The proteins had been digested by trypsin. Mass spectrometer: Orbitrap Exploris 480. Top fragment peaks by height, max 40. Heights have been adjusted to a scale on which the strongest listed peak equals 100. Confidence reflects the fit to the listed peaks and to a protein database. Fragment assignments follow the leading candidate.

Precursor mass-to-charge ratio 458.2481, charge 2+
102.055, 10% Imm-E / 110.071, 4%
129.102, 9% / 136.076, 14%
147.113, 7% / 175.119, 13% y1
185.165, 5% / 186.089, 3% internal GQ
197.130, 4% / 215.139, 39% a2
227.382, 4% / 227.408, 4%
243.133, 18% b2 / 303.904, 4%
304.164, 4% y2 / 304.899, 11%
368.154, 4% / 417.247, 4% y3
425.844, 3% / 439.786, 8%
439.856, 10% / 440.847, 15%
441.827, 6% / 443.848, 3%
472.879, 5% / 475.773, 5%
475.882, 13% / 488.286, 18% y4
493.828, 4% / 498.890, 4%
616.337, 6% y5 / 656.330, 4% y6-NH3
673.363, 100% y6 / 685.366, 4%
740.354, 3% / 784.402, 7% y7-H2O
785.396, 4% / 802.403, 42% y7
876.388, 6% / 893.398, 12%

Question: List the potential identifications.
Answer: LEGQALER [0.99]

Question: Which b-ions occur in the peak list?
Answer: b2.

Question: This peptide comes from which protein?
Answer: Phospho-2-dehydro-3-deoxyheptonate aldolase (SPD_1511, A0A0H2ZQ82), residues 21 to 28.

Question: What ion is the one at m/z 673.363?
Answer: The peak at m/z 673.363 belongs to y6, i.e. the last 6 residues (GQALER), charge 1+.